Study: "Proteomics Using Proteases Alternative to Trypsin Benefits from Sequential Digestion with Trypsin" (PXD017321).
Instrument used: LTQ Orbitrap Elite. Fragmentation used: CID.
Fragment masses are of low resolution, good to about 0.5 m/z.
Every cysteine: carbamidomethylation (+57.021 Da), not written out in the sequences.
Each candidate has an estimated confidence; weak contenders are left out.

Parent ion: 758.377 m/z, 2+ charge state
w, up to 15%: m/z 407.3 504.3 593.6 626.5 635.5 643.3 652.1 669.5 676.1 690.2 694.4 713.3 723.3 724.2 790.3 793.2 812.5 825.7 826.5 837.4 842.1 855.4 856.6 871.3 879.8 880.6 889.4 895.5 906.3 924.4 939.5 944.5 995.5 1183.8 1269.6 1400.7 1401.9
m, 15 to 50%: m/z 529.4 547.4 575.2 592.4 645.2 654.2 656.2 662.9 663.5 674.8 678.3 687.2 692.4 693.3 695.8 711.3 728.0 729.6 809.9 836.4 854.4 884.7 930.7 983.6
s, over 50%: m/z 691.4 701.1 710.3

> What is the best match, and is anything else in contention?
DKYNAVYKSLSMP, 0.95

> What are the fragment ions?
407.3 [b3] | 504.3 [b4-NH3] | 575.2 [b5-NH3] | 592.4 [b5] | 691.4 [b6] | 701.1 [y12(2+) or b12(2+)] | 825.7 [y7] | 836.4 [b7-H2O] | 854.4 [b7] | 855.4 [b7 iso1] | 924.4 [y8] | 995.5 [y9] | 1269.6 [b11] | 1400.7 [y12 or b12]

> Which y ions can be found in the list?
y7, y8 and y9.

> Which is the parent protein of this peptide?
Glutathione-independent glyoxalase DJ-1 (hsp3106, Q10356), residues 179 to 191.

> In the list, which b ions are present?
b3, b5, b6, b7 and b11.

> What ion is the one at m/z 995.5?
The ion y9 gives the peak at m/z 995.5; it corresponds to the last 9 residues (AVYKSLSMP), charge 1+.